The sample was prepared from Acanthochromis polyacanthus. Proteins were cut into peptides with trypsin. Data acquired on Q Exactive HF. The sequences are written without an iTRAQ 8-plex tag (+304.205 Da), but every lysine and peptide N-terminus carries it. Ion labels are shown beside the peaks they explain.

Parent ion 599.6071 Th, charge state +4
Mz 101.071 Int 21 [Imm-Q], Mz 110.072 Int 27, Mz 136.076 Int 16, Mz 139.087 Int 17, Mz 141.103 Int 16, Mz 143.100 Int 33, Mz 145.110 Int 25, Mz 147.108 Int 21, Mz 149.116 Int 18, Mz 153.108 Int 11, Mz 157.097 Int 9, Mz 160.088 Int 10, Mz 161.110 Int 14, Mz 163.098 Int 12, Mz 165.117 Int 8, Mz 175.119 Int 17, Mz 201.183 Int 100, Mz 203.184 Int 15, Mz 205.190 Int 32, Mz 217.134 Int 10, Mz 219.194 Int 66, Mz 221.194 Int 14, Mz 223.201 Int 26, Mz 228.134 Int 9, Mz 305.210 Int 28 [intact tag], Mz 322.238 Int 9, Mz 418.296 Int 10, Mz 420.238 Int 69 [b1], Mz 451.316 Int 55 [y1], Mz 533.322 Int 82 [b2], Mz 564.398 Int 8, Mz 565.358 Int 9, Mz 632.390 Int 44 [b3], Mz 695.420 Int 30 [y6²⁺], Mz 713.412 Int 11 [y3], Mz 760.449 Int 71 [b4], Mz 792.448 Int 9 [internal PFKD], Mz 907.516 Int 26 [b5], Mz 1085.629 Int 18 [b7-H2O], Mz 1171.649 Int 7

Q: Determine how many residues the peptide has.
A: Peptide length = 12 residues.

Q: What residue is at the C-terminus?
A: It is lysine (K).

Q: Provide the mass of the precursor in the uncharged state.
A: Result 2394.399 Da; calc: (m/z − 1.00728) × 4.

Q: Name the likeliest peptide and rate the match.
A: DIVQFVPFKDFK (0.99)

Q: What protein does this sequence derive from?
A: Copine IVb (A0A3Q1EL79), residues 498 to 509 (other genes whose proteins hold it: 2).